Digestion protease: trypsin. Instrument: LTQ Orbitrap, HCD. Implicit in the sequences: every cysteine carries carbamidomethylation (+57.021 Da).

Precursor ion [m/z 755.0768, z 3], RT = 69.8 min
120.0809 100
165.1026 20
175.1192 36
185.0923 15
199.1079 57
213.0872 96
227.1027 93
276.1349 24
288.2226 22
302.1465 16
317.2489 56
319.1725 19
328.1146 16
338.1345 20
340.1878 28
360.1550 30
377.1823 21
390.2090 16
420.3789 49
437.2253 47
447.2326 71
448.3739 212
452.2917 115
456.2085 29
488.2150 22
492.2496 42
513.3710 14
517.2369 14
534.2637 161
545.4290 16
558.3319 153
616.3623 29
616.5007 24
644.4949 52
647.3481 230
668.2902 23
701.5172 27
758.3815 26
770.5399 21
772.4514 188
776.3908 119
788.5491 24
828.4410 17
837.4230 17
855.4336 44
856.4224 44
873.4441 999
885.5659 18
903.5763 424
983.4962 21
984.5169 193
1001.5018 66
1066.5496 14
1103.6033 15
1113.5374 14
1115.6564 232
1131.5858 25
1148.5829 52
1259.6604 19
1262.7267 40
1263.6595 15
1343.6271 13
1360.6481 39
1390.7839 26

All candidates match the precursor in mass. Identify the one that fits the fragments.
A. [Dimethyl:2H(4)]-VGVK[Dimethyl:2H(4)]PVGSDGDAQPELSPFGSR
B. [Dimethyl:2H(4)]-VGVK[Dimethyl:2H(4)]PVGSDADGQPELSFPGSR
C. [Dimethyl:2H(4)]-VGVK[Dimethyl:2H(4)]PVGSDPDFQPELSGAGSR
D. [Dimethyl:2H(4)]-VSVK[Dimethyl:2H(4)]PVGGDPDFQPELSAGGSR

(C)
Compare the matched b and y ions: 12 for A, 12 for B, 24 for C and 20 for D.

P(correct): 90%
Peak labels: 120.0809 imm(F) | 175.1192 y1 | 185.0923 internal DP-CO | 199.1079 internal PE-CO | 213.0872 internal DP | 227.1027 internal PE | 276.1349 internal FQ | 288.2226 b3 | 302.1465 y3-NH3 | 317.2489 internal GVK[Dimethyl:2H(4)] | 319.1725 y3 | 328.1146 internal DPD | 340.1878 internal PEL | 360.1550 internal PDF | 390.2090 y4 | 420.3789 a4 | 437.2253 y9 2+ | 447.2326 y5 | 448.3739 b4 | 452.2917 b9 2+ | 456.2085 internal PVGSD | 488.2150 internal PDFQ | 492.2496 y10-H2O 2+ | 517.2369 y6-NH3 | 534.2637 y6 | 545.4290 b5 | 558.3319 b11 2+ | 616.5007 a6 | 644.4949 b6 | 647.3481 y7 | 701.5172 b7 | 758.3815 y8-H2O | 770.5399 b8-H2O | 776.3908 y8 | 788.5491 b8 | 855.4336 y9-H2O | 856.4224 y9-NH3 | 873.4441 y9 | 885.5659 b9-H2O | 903.5763 b9 | 983.4962 y10-H2O | 1001.5018 y10 | 1066.5496 y21 2+ | 1115.6564 b11 | 1262.7267 b12 | 1343.6271 y13-NH3 | 1360.6481 y13 | 1390.7839 b13